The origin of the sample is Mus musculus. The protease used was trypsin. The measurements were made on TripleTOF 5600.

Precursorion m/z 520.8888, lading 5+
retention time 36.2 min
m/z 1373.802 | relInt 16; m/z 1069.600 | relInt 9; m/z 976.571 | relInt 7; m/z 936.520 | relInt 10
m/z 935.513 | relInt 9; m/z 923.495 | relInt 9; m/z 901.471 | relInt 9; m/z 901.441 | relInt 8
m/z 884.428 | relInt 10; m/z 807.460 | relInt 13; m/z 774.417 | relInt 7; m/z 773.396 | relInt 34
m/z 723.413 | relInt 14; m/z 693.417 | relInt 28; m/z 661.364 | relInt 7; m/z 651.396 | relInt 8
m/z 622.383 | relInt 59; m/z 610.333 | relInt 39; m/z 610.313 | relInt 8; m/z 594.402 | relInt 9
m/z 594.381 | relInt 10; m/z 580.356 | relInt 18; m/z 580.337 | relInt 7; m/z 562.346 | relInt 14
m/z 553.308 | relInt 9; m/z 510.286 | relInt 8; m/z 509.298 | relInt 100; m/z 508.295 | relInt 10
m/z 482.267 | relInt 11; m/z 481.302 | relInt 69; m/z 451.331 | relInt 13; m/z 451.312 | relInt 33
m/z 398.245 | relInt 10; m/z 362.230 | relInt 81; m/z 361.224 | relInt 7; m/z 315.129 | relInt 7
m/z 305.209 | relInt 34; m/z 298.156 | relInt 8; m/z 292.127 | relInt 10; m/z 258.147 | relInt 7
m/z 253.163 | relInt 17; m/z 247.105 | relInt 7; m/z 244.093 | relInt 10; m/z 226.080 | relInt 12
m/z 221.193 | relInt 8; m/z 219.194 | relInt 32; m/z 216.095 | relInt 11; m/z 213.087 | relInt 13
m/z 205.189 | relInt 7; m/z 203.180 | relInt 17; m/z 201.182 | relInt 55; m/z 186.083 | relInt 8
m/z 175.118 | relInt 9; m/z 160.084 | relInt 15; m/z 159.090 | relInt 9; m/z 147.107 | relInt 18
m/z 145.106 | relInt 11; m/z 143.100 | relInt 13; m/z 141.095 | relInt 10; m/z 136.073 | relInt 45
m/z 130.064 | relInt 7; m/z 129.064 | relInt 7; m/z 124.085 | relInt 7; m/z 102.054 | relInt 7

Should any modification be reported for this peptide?
Yes, specifically an iTRAQ 8-plex tag on the N-terminus and an iTRAQ 8-plex tag on K18.

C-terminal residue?
It is lysine (K).

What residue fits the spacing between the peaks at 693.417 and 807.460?
Gap of 114.043 observed, consistent with residue mass 114.043 for asparagine (N).

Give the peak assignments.
102.05 immonium E, 129.06 GA internal, 136.07 immonium Y, 213.09 PD internal, 216.10 NE-CO internal, 226.08 NE-H2O internal, 244.09 NE internal, 292.13 QY internal, 305.21 tag ion, 315.13 ANE internal, 362.23 b1, 398.25 GALR internal, 451.31 y1, 481.30 a2, 482.27 LRPD internal, 509.30 b2, 562.35 y2-H2O, 580.36 y2, 594.38 a3, 622.38 b3, 651.40 y3, 693.42 b4, 807.46 b5, 1373.80 y10

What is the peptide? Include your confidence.
(itraq8)-GFLANEQYGALRPDLAEK(itraq8), 99%

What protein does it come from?
5'(3')-deoxyribonucleotidase, cytosolic type (Nt5c, Q9JM14), residues 45 to 62.